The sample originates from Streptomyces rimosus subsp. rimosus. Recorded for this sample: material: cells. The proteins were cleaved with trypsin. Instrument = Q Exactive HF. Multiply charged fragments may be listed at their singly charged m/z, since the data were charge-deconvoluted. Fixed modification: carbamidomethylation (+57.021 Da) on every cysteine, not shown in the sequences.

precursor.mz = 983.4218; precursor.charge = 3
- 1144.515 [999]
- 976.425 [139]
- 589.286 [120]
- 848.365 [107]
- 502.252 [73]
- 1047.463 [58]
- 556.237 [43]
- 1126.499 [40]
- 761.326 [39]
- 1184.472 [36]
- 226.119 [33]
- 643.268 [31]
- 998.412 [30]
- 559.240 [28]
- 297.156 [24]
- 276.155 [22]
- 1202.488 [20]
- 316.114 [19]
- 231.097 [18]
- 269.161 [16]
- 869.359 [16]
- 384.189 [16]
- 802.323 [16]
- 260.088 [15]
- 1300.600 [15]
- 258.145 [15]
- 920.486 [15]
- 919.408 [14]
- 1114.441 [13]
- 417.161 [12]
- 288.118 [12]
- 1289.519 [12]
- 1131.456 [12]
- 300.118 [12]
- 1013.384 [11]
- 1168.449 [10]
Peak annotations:
mz,ion
276.155,y2 +EK
502.252,y4 +PE
589.286,y5 +S
761.326,y7 +GD
848.365,y8 +S
919.408,y9 +A
976.425,y10 +G
1047.463,y11 +A
1144.515,y12 +P
1300.600,y14 +GV
559.240,b6
802.323,b8 +NE
1131.456,b11 +NNT
1202.488,b12 +A
1289.519,b13 +S
258.145,y2-H2O
1126.499,y12-H2O
1013.384,b10-NH3
1114.441,b11-NH3
1184.472,b12-H2O
226.119,internal-PAG
231.097,internal-TE
260.088,internal-DSG
297.156,internal-PAGA
300.118,internal-DSP
316.114,internal-EEG
384.189,internal-PAGAS
417.161,internal-TEEG
What it could be:
* ADSGDLNENNTASTEEGVPAGASGDSPEEK - 99%
Modified residues: none; Mass error: -0.1 ppm; Backbone bonds with an ion: 15 of 29; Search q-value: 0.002; Observed mass: 2947.244 Da